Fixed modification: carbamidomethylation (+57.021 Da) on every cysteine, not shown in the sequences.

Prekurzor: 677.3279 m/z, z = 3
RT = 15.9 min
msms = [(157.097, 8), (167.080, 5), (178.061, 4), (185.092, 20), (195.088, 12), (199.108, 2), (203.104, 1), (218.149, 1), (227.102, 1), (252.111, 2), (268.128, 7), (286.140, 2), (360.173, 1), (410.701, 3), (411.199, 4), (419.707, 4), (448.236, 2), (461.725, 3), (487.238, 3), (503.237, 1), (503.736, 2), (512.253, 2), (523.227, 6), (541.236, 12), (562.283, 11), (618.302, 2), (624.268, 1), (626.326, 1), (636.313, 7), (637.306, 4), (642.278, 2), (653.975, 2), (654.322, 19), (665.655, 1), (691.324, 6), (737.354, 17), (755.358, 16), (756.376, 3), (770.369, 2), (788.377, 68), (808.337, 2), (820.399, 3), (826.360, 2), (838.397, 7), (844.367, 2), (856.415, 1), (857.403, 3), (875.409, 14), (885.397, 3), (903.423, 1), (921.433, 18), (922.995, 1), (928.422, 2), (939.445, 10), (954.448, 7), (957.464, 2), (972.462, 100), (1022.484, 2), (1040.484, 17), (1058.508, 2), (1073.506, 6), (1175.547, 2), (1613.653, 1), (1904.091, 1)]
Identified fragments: 157.10 internal-PS-CO, 167.08 internal-PS-H2O, 185.09 internal-PS, 195.09 b2, 199.11 internal-TP, 203.10 internal-TT, 218.15 y2, 227.10 internal-PE, 252.11 b3, 268.13 internal-TPS-H2O, 286.14 internal-TPS, 419.71 b9-H2O++, 448.24 y4, 523.23 b6-H2O, 541.24 b6, 562.28 y6, 626.33 a7, 636.31 b7-H2O, 654.32 b7, 691.32 y7, 737.35 b8-H2O, 770.37 y8-H2O, 788.38 y8, 838.40 b9-H2O, 856.42 b9, 857.40 y9-H2O, 875.41 y9, 939.45 b10-H2O, 954.45 y10-H2O, 957.46 b10, 972.46 y10, 1058.51 b11, 1073.51 y11
Candidates:
1. GHGSTTITTTTPSPEGGETAK | 99%
Molecular formula: C83H136N24O35 | Error: +0.9 ppm | Matched intensity: 77% | Cleavages seen: 13 of 20 | Protein match: Protein phosphatase methylesterase 1 (SMACR_00231, A0A8S9A1D1) | Observed mass: 2028.962 Da

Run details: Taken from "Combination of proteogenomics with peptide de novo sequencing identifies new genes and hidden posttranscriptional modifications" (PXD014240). The sample material stems from Sordaria macrospora. The peptides result from digestion with trypsin.